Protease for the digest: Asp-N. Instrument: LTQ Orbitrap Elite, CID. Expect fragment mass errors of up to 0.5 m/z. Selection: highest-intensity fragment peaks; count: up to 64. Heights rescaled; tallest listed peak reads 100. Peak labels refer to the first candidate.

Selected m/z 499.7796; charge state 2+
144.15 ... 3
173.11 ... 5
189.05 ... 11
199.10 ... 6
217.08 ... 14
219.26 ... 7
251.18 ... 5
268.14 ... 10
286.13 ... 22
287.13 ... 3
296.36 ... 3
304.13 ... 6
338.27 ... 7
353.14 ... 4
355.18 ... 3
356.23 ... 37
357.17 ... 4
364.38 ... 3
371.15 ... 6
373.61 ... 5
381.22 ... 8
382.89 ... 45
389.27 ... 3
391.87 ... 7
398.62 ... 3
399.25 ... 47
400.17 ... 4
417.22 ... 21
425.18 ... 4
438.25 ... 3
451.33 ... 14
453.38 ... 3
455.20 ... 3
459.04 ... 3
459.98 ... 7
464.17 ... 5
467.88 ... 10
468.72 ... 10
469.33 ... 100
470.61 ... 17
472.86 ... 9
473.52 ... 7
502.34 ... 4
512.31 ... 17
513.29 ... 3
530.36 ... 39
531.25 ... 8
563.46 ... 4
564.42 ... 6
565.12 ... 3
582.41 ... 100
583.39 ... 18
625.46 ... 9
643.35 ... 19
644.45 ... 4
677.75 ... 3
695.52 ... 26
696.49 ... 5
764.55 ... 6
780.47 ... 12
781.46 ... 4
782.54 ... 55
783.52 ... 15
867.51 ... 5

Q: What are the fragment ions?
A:
219.26 y2
356.23 y3
469.33 y4
582.41 y5
695.52 y6
782.54 y7
391.87 y7++
217.08 b2
304.13 b3
417.22 b4
530.36 b5
643.35 b6
780.47 b7
867.51 b8
338.27 y3-H2O
451.33 y4-H2O
564.42 y5-H2O
764.55 y7-H2O
382.89 y7-H2O++
199.10 b2-H2O
286.13 b3-H2O
399.25 b4-H2O
512.31 b5-H2O
625.46 b6-H2O
189.05 a2
389.27 a4
502.34 a5
357.17 y3 13C
400.17 b4-H2O 13C
513.29 b5-H2O 13C
531.25 b5 13C
583.39 y5 13C
644.45 b6 13C
696.49 y6 13C
781.46 b7 13C
783.52 y7 13C

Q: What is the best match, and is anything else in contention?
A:
  DTSLIIHSL: 0.99

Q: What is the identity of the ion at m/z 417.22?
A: Identity of m/z 417.22: b4 - the first 4 residues (DTSL), charge 1+.

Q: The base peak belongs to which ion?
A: mz=582.41; ion=y5; description=the last 5 residues (IIHSL), charge 1+

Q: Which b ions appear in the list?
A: b2, b3, b4, b5, b6, b7 and b8.

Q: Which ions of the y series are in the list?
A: y2, y3, y4, y5, y6 and y7.